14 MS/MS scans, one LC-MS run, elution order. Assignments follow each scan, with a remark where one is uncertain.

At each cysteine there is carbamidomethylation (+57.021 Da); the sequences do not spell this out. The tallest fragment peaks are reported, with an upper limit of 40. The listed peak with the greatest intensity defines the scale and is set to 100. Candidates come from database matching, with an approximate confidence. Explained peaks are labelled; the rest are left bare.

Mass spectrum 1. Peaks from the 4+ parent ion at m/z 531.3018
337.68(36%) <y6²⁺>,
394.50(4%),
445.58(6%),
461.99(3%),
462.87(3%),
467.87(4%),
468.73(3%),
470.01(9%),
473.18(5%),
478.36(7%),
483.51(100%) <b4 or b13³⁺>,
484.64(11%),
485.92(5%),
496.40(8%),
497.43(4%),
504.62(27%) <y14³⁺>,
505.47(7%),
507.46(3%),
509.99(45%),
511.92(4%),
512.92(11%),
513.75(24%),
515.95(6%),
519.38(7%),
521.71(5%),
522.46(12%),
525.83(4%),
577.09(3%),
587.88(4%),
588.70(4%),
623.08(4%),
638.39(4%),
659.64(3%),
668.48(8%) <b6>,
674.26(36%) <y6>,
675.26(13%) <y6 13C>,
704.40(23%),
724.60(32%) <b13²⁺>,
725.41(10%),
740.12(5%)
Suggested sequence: RPDNKGKNIVVLLPDTGER selected as M+1 (98%)
Modifications: none; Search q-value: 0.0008; Order taken from the database: R1-K5, K7-L13, P14-R19

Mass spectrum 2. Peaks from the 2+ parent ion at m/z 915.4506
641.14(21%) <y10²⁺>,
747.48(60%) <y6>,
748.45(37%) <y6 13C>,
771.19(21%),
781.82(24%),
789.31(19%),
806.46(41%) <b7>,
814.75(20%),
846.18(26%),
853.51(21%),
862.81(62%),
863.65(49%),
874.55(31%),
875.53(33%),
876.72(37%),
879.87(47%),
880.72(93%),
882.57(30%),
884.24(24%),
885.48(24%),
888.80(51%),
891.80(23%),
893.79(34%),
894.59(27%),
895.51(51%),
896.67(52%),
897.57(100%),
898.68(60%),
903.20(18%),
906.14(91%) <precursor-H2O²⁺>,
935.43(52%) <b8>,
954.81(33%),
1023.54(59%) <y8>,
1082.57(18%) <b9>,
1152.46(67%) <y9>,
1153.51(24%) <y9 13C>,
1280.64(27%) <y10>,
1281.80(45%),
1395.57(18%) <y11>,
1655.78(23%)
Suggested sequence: FSQADKEEFPEAFKR selected as M+1 (90%)
Modifications: none; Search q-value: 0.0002; Order taken from the database: F1-A4, P10-R15

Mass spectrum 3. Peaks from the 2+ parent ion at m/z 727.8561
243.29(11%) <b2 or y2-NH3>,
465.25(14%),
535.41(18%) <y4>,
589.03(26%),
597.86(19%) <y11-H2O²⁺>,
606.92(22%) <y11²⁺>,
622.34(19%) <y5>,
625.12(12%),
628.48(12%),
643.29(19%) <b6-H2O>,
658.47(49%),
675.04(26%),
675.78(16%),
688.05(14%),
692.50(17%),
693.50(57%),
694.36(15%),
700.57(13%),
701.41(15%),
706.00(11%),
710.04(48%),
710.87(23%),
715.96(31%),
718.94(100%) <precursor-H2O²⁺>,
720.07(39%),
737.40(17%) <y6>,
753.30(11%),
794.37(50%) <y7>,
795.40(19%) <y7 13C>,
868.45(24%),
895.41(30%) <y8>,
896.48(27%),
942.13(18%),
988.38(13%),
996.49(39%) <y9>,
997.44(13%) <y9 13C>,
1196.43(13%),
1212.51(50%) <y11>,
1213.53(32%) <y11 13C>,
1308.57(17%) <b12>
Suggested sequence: LESETTGN(+0.98)SFQIK (98%)
Modifications: deamidation on N8; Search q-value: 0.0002; Protein's organism: Eubacterium limosum; Order taken from the database: L1-E2, S3-E4, F10-I12

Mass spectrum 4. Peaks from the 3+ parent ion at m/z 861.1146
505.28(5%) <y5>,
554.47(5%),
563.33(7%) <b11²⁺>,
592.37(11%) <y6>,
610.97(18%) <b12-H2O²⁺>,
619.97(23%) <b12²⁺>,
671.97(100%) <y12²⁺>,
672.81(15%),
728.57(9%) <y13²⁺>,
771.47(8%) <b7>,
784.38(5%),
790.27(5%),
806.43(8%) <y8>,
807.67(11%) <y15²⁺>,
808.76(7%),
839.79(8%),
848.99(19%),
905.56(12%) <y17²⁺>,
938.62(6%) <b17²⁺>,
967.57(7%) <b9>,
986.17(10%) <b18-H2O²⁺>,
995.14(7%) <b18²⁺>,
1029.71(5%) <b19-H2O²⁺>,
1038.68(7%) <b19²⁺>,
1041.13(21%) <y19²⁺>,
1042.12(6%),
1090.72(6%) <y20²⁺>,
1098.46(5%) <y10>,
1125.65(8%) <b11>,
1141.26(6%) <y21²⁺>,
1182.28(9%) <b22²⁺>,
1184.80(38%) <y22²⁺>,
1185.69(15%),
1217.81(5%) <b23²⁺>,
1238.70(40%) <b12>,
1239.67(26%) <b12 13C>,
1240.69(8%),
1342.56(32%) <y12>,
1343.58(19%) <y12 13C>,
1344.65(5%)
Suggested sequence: VLSTVDRPVGTLPM(+15.99)YETLSSAEAK selected as M+1 (99%)
Modifications: oxidation on M14; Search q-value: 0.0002; Protein's organism: Eubacterium limosum; Order taken from the database: V1-L2, D6-R7, P8-V9, G10-T11, P13-M14, Y15-E16, S20-E22

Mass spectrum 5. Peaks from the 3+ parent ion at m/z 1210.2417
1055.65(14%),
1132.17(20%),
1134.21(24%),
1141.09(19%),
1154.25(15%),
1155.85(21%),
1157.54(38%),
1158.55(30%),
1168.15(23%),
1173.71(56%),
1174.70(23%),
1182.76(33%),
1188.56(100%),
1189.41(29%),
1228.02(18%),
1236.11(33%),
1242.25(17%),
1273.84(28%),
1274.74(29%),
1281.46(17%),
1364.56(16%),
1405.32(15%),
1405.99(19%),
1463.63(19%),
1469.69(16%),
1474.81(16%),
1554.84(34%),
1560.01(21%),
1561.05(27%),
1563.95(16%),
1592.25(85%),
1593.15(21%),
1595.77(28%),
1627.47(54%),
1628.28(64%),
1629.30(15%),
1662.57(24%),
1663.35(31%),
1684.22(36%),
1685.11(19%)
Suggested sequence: not identified

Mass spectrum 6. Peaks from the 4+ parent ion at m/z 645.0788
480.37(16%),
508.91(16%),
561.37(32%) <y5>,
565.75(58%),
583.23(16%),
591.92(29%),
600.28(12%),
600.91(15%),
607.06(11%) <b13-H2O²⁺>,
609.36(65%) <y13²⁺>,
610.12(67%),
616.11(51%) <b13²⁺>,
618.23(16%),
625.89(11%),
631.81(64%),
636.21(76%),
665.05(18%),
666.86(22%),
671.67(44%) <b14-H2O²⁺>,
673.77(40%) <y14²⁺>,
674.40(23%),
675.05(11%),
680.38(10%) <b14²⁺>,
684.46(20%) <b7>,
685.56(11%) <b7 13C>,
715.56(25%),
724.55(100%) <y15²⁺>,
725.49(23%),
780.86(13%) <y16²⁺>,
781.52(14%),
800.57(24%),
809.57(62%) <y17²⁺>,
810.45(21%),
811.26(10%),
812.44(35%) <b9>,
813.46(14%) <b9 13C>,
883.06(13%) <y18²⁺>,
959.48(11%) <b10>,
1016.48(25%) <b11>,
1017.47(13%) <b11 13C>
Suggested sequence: LASGELLGAFGLTEPGAGTDASGQQTK selected as M+1 (90%)
Modifications: none; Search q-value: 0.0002; Protein's organism: Eubacterium limosum; Order taken from the database: L1-L7, G8-A9, P15-S22, G23-K27

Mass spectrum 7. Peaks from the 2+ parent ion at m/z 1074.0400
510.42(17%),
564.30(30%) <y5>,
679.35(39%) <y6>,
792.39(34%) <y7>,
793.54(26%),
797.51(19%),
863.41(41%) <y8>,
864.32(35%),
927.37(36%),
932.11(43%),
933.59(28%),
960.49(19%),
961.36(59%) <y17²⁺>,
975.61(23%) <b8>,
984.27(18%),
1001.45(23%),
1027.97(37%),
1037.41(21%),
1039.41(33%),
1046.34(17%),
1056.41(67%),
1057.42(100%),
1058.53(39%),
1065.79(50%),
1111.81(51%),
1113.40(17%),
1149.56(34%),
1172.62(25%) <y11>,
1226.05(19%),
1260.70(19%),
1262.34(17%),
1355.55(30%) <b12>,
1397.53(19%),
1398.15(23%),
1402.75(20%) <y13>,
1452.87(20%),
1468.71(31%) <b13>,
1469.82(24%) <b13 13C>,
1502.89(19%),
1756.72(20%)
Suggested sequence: LLQENFDN(+0.98)VPLALDTANMK (80%) or LLQEN(+0.98)FDNVPLALDTANMK (5%) or something else (15%)
Protein's organism: Eubacterium limosum

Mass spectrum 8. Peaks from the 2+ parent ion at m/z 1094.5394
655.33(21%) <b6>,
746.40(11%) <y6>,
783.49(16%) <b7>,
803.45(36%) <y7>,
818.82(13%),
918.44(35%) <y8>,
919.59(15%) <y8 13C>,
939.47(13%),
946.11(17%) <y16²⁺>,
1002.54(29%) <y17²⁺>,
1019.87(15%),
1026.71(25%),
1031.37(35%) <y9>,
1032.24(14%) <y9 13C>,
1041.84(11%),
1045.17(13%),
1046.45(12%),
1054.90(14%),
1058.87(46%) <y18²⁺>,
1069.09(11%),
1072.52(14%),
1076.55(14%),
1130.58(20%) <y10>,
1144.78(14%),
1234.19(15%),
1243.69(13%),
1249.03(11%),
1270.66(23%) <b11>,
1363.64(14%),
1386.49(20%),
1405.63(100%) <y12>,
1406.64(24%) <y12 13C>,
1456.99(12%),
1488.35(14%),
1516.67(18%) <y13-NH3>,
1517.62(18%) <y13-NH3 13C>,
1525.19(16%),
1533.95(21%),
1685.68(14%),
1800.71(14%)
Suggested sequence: AILEDIQN(+0.98)CVLDGELDEIK (98%)
Modifications: deamidation on N8; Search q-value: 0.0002; Order taken from the database: E4-I6, N8-C9, E14-K19

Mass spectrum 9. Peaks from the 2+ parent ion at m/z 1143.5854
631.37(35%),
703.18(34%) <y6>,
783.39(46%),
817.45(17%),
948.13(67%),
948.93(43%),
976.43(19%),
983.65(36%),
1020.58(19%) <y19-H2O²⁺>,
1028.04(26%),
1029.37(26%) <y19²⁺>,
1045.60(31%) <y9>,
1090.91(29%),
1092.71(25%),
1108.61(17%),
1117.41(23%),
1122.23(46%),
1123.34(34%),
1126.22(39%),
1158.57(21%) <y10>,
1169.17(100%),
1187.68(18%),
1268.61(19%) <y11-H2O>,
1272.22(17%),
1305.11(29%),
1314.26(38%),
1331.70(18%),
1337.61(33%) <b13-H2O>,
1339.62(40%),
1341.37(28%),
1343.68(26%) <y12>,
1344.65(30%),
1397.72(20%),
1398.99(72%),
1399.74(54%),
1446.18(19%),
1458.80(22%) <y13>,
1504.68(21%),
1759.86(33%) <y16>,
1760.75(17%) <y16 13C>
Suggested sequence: IN(+0.98)GQISTLDGQINDLTANLER (75%) or something else (25%)

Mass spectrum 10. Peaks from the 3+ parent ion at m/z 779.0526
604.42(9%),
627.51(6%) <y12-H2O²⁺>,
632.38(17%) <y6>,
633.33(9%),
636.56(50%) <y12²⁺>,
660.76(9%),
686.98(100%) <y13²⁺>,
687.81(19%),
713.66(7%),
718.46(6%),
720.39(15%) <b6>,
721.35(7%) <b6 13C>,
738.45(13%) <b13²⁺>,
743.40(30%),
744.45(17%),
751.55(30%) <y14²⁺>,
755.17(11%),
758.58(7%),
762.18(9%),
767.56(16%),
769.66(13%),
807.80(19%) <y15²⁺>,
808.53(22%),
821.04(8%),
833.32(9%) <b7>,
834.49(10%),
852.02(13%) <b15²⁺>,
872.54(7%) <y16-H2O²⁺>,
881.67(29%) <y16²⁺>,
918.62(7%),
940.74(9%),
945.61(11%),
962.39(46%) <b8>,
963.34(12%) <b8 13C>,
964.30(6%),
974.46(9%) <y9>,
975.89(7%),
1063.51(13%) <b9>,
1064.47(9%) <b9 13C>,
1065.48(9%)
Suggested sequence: SNLEEFLETPEADNLSLDVAK selected as M+1 (90%)
Modifications: none; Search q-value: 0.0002; Protein's organism: Eubacterium limosum; Order taken from the database: S1-E5, P10-A12, N14-L15, S16-K21

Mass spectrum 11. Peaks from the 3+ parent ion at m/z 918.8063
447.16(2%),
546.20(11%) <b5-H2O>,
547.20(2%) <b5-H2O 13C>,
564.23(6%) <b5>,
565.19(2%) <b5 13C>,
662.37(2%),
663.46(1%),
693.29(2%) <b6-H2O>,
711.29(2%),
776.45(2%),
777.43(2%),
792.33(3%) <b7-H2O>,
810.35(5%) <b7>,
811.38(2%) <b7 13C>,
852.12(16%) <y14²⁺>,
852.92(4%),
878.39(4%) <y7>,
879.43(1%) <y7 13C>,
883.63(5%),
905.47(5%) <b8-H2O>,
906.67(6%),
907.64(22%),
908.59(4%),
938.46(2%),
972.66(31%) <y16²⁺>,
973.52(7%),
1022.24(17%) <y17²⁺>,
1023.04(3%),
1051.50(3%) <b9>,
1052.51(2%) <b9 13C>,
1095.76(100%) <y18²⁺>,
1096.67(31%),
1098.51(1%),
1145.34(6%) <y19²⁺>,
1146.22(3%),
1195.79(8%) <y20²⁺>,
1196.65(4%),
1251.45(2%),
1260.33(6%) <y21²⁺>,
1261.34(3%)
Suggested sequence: AYETVFVLQPELEKEVTDSWIEK selected as M+1 (90%)
Modifications: none; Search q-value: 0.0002; Protein's organism: Eubacterium limosum; Order taken from the database: A1-Y2, L8-Q9, P10-V16, T17-K23

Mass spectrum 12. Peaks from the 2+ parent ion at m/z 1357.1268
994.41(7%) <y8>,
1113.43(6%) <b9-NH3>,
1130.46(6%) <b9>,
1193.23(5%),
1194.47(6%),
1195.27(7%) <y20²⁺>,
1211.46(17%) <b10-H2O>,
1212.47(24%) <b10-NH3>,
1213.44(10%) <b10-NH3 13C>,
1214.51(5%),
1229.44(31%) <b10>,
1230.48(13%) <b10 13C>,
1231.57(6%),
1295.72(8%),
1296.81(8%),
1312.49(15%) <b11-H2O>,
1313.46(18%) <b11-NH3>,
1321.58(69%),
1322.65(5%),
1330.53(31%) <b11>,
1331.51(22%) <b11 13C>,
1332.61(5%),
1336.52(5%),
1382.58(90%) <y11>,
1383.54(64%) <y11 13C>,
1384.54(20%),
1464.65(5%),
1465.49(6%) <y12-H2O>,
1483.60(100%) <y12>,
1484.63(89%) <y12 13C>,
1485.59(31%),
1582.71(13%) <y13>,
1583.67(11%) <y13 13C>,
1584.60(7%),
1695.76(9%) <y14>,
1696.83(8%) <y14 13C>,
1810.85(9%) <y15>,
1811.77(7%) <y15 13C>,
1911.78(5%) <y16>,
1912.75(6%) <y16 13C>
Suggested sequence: CYSLNYTDLVTPMCTYDLDVLR selected as M+1 (90%)
Modifications: only the fixed ones; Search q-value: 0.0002; Order taken from the database: C1-Y2, S3-Y6, P12-C14, T15-R22

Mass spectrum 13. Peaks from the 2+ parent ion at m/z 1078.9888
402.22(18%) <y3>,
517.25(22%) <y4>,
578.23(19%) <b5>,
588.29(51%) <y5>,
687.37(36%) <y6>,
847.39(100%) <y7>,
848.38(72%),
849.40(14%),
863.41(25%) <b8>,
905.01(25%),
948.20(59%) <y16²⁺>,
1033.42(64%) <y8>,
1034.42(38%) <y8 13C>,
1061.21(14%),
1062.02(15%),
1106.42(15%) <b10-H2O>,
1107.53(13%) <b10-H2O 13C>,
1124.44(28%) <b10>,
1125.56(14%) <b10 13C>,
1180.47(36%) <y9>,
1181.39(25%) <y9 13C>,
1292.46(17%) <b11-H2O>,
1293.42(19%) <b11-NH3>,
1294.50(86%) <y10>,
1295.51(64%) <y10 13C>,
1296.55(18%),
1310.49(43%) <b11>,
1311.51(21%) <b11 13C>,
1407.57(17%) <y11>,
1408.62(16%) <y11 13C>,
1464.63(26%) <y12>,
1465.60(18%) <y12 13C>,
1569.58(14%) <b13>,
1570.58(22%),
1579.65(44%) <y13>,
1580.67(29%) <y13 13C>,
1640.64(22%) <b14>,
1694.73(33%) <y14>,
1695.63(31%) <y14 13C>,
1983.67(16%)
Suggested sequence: DFSIDN(+0.98)GINFWCVADNIR (95%)
Modifications: deamidation on N6; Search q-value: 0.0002; Protein's organism: Eubacterium limosum; Order taken from the database: D1-F2, S3-I4, N16-R18

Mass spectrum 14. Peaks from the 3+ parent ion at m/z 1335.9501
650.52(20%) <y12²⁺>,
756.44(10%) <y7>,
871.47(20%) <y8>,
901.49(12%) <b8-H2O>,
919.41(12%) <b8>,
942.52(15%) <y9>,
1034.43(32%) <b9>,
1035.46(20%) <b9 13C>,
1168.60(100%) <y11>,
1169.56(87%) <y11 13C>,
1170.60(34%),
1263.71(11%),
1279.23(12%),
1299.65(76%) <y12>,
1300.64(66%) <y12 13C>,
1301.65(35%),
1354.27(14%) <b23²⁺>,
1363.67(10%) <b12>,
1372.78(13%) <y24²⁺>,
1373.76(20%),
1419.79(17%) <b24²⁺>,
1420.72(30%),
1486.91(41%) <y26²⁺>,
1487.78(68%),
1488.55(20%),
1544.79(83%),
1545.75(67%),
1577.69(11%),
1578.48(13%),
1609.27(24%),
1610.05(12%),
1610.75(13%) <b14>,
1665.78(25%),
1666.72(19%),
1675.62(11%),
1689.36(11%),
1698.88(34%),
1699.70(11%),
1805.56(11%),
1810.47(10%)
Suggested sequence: VTLYSILEDPMTSCGCFECICGIMPEAN(+0.98)GVVIVNR (85%) or something else (15%)
Modifications: deamidation on N28; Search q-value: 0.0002; Order taken from the database: V1-E8, P10-M11, S13-C14, G15-I23, P25-E26, G29-R35

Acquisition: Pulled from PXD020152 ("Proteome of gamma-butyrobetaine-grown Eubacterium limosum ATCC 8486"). Derived from Eubacterium limosum. The proteins had been digested by trypsin. Mass spectrometer used: Orbitrap Fusion. Low-resolution MS/MS; allow 0.5 m/z on fragment masses.